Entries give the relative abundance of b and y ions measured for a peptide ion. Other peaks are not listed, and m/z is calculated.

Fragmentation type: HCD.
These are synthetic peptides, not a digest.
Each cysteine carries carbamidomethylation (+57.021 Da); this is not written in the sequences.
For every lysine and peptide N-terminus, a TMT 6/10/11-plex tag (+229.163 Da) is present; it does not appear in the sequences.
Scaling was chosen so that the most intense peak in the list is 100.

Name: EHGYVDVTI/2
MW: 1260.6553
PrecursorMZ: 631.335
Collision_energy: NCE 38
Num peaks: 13
132.10 5 y(1)
233.15 17 y(2)
358.68 36 b(4)^2
359.21 3 b(1)
408.22 10 b(5)^2
465.73 100 b(6)^2
496.27 12 b(2)
515.26 1 b(7)^2
553.29 27 b(3)
716.36 19 b(4)
815.42 5 b(5)
930.45 29 b(6)
1029.52 2 b(7)

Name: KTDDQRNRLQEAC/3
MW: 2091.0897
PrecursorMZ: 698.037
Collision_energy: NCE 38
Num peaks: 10
179.05 20 y(1)
250.09 7 y(2)
402.26 15 b(3)^2
459.77 15 b(4)^2
587.43 5 b(1)
587.79 100 y(9)^2
645.30 22 y(10)^2
803.50 20 b(3)
890.41 5 y(7)
918.53 44 b(4)

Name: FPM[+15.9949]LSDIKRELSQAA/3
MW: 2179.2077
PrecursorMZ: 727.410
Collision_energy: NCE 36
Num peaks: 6
377.24 69 b(1)
622.88 100 y(9)^2
680.39 15 y(10)^2
780.45 8 y(12)^2
902.50 23 y(14)^2
936.47 8 b(6)

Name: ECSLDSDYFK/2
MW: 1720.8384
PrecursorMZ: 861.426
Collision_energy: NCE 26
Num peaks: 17
359.21 25 b(1)
376.28 26 y(1)
519.24 13 b(2)
523.34 15 y(2)
606.28 4 b(3)
686.41 100 y(3)
719.36 17 b(4)
801.43 5 y(4)
834.39 98 b(5)
888.47 86 y(5)
1003.49 14 y(6)
1036.45 84 b(7)
1116.58 4 y(7)
1199.51 10 b(8)
1203.61 10 y(8)
1346.58 15 b(9)
1363.64 14 y(9)

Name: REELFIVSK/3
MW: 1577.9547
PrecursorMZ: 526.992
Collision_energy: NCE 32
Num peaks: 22
193.64 1 b(1)^2
232.16 1 y(2)^2
258.16 4 b(2)^2
281.69 5 y(3)^2
322.68 30 b(3)^2
338.23 1 y(4)^2
376.28 19 y(1)
379.22 14 b(4)^2
452.76 63 b(5)^2
463.31 100 y(2)
509.30 78 b(6)^2
558.83 42 b(7)^2
562.38 85 y(3)
602.35 8 b(8)^2
644.36 3 b(3)
675.46 21 y(4)
757.44 6 b(4)
822.53 8 y(5)
904.51 24 b(5)
935.61 6 y(6)
1017.59 16 b(6)
1116.66 2 b(7)

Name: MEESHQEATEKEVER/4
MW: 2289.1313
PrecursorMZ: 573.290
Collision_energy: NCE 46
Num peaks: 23
175.12 57 y(1)
304.16 5 y(2)
361.21 31 b(1)
403.23 18 y(3)
422.20 8 b(5)^2
445.27 9 y(5)^2
486.23 10 b(6)^2
490.25 65 b(2)
509.79 6 y(6)^2
532.27 8 y(4)
550.75 5 b(7)^2
560.31 7 y(7)^2
586.27 1 b(8)^2
595.83 16 y(8)^2
619.30 100 b(3)
660.35 17 y(9)^2
706.33 80 b(4)
724.38 11 y(10)^2
843.39 9 b(5)
889.53 2 y(5)
1119.62 2 y(7)
1190.66 3 y(8)
1319.70 2 y(9)

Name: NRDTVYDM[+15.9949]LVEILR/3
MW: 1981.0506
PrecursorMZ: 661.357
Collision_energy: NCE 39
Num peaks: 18
175.12 50 y(1)
288.20 8 y(2)
308.17 32 b(3)^2
344.21 3 b(1)
358.70 11 b(4)^2
401.29 18 y(3)
408.23 8 b(5)^2
489.76 13 b(6)^2
530.33 21 y(4)
547.28 100 b(7)^2
620.80 13 b(8)^2
629.40 29 y(5)
677.34 8 b(9)^2
726.87 5 b(10)^2
742.48 16 y(6)
791.39 8 b(11)^2
815.46 3 b(5)
889.52 5 y(7)

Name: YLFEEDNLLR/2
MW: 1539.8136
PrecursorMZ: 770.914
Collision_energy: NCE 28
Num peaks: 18
175.12 45 y(1)
288.20 4 y(2)
393.23 40 b(1)
401.29 3 y(3)
506.32 28 b(2)
515.33 100 y(4)
630.36 16 y(5)
653.39 15 b(3)
759.40 18 y(6)
782.43 22 b(4)
888.44 8 y(7)
911.47 13 b(5)
1026.50 60 b(6)
1035.51 18 y(8)
1140.54 15 b(7)
1148.59 22 y(9)
1253.63 13 b(8)
1366.71 13 b(9)

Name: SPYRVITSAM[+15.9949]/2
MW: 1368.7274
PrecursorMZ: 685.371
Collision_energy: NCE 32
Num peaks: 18
166.05 38 y(1)
237.09 19 y(2)
317.20 66 b(1)
324.12 10 y(3)
416.75 10 b(5)^2
425.17 8 y(4)
473.29 17 b(6)^2
523.81 21 b(7)^2
567.33 54 b(8)^2
577.32 9 b(3)
602.85 100 b(9)^2
733.42 4 b(4)
832.49 3 b(5)
945.57 14 b(6)
1046.62 11 b(7)
1053.54 52 y(9)
1133.65 11 b(8)
1204.69 16 b(9)

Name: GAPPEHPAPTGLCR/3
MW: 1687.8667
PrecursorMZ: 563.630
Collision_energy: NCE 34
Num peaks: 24
175.12 6 y(1)
287.19 2 b(1)
335.15 1 y(2)
352.18 38 y(6)^2
358.23 42 b(2)
387.70 3 y(7)^2
409.72 100 b(6)^2
436.23 18 y(8)^2
455.28 10 b(3)
458.25 13 b(7)^2
493.77 22 b(8)^2
504.76 7 y(9)^2
505.26 10 y(4)
542.29 1 b(9)^2
606.30 7 y(5)
621.33 2 b(11)^2
666.33 4 y(12)^2
677.87 2 b(12)^2
681.38 99 b(5)
703.36 76 y(6)
757.88 1 b(13)^2
774.39 16 y(7)
818.44 21 b(6)
871.45 77 y(8)